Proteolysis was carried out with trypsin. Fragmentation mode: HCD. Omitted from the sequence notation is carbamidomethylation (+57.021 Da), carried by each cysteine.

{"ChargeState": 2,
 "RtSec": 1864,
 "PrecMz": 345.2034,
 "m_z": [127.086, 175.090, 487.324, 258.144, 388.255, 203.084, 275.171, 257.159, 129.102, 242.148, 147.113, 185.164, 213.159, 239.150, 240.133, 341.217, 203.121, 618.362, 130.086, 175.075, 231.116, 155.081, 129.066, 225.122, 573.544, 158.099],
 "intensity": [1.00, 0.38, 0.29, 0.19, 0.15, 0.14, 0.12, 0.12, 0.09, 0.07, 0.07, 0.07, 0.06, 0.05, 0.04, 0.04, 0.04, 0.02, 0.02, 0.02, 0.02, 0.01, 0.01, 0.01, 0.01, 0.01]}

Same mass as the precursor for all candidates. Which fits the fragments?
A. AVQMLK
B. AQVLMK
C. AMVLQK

C = AMVLQK. Matches among the b and y ions: 2 for A, 2 for B and 6 for C.

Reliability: 99%
Fragment annotation: 129.102 is y1-H2O+; 130.086 is y1-NH3+; 147.113 is y1+; 175.090 is a2+; 185.164 is internal VL-CO; 203.084 is b2+; 203.121 is internal MV-CO; 213.159 is internal VL; 231.116 is internal MV; 242.148 is internal LQ; 257.159 is y2-H2O+; 258.144 is y2-NH3+; 275.171 is y2+; 341.217 is internal VLQ; 388.255 is y3+; 487.324 is y4+; 618.362 is y5+